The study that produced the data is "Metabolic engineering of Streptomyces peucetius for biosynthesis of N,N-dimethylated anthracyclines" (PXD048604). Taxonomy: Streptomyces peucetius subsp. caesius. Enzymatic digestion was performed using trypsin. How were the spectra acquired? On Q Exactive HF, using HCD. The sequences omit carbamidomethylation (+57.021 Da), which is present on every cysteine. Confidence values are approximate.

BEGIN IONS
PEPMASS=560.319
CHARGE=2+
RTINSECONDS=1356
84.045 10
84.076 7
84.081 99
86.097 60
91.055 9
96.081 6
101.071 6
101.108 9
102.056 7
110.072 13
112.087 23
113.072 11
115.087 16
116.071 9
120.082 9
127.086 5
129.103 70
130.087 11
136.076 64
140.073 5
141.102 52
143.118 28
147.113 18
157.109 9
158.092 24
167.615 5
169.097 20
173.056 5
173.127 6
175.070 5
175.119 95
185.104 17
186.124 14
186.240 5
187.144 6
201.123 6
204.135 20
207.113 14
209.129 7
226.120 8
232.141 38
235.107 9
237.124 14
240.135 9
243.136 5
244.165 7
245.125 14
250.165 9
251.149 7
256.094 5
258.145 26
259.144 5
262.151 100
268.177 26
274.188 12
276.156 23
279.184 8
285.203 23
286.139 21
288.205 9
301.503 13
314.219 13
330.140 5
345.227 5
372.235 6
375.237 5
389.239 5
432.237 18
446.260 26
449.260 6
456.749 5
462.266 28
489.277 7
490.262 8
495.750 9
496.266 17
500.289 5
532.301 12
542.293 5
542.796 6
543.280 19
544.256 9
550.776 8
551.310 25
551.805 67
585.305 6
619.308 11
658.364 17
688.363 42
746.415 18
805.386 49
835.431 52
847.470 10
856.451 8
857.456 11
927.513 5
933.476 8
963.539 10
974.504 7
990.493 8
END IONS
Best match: KRFPEISSR
Confidence: almost certain, 99%
Elemental formula: C49H82N16O14
Intensity explained: 43%
Cleavages seen: 6 of 8
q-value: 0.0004
Order taken from the database: P4-E5, I6-S7
Peak assignments: 262.15 -> y2 | 84.08 -> imm K-NH3 | 175.12 -> y1 | 551.81 -> precursor-NH3++ | 86.10 -> imm L/I | 835.43 -> y7 | 688.36 -> y6 | 462.27 -> y4 | 268.18 -> b2-NH3 | 551.31 -> precursor-H2O++ | 158.09 -> y1-NH3 | 285.20 -> b2 | 112.09 -> imm R-NH3 | 658.36 -> b5 | 496.27 -> y8++ | 245.13 -> y2-NH3 | 84.05 -> imm E-H2O | 101.11 -> a1 | 157.11 -> y1-H2O | 120.08 -> imm F | 974.50 -> y8-NH3 | 102.06 -> imm E | 927.51 -> b8-H2O